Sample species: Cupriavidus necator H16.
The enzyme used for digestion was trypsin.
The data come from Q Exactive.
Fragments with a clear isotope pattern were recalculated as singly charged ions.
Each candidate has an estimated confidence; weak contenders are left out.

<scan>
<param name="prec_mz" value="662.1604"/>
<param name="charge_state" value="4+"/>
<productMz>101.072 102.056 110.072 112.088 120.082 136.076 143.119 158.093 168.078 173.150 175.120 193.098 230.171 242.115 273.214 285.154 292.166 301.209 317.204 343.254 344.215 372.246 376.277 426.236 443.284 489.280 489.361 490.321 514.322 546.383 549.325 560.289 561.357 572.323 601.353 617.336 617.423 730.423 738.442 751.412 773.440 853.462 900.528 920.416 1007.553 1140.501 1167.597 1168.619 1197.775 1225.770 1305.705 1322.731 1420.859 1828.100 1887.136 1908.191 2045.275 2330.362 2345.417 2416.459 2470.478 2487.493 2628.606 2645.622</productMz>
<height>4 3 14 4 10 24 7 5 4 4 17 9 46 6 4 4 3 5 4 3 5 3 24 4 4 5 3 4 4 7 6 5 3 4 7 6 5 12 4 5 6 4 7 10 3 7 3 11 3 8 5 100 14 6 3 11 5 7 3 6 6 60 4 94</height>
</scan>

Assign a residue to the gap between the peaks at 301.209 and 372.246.
The residue matching the gap of 71.037 is alanine (A), residue mass 71.037.

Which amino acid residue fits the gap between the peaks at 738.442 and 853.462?
The separation is 115.020, consistent with aspartate (D) at residue mass 115.027.

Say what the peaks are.
120.08 F immonium
230.17 intact tag
273.21 a1
301.21 b1
372.25 b2
376.28 y1
443.28 b3
490.32 y2
514.32 b4
601.35 b5
738.44 y4
853.46 y5
1197.78 a9
1225.77 b9
1420.86 y8
1908.19 b13
2045.28 y12
2345.42 y16
2645.62 precursor

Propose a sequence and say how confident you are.
  [TMT6plex]-AAAASPVAK[TMT6plex]PLK[TMT6plex]DTFNK[TMT6plex] | very high

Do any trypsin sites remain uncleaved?
The number of missed sites is 1: after K12.

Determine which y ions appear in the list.
y1, y2, y4, y5, y8, y12 and y16.